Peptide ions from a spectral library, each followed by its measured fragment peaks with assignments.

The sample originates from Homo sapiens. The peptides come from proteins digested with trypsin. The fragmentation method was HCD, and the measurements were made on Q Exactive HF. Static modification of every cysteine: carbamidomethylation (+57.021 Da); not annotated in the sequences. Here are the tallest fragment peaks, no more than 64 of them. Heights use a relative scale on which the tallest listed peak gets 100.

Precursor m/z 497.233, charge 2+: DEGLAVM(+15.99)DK
110.072	12	?
112.008	6	?
120.081	6	?
127.087	14	?
129.102	100	y1-H2O
130.086	11	y1-NH3
136.076	18	?
147.113	21	y1
155.082	16	?
170.664	7	?
175.119	10	?
181.061	25	?
181.097	6	?
185.055	7	?
187.145	9	?
199.071	7	?
199.105	6	?
208.631	7	?
217.082	66	a2
233.095	10	?
238.118	48	?
240.134	11	?
242.151	11	int GLA
242.186	21	?
245.077	57	b2
246.122	7	?
247.106	33	?
256.129	75	?
258.144	8	?
262.139	11	y2
274.122	8	?
275.103	11	?
275.171	7	?
297.191	8	?
302.098	46	b3
303.694	12	?
323.209	41	?
324.193	8	?
325.188	9	?
325.227	10	?
341.218	50	int GLAV
345.178	12	y3-CH4SO
346.210	18	?
351.202	56	?
361.220	12	?
369.213	28	?
409.176	26	y3
430.587	7	?
459.290	10	?
460.192	6	?
490.260	12	?
508.243	25	y4
515.282	27	y5-CH4SO
518.189	10	?
574.324	9	?
579.280	30	y5
604.349	19	?
685.391	32	y7-CH4SO
702.303	10	?
731.438	7	?
732.444	20	?
749.382	23	y7
901.381	7	?
927.747	7	?
Reliability: 99%